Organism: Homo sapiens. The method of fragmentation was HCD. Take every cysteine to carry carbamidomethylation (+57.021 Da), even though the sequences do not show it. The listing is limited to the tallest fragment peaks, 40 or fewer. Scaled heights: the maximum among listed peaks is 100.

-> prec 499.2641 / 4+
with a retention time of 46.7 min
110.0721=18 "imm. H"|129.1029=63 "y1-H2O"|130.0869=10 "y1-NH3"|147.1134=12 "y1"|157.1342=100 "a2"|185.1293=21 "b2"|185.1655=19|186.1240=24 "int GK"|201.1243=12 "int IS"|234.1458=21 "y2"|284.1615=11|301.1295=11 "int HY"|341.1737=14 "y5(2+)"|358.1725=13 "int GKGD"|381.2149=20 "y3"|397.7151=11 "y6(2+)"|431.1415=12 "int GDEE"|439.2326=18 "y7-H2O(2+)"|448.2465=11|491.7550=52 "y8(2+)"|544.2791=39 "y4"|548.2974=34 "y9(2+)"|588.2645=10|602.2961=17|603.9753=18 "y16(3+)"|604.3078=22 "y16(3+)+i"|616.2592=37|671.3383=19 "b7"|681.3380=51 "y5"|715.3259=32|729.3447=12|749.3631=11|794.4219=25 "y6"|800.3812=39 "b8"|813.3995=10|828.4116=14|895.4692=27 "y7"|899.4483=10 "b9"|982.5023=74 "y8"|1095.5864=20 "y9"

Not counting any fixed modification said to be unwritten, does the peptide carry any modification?
No, there is none to report.

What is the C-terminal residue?
Lysine (K)

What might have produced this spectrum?
ALGKGDEEVISTLHYFSK
Certainty: almost certain

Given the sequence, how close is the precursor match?
The computed m/z is 499.2612; the error is therefore +5.8 ppm.

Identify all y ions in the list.
y1, y2, y3, y4, y5, y6, y7, y8, y9 and y16.

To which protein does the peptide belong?
DCC-interacting protein 13-beta (APPL2, Q8NEU8), residues 74 to 91.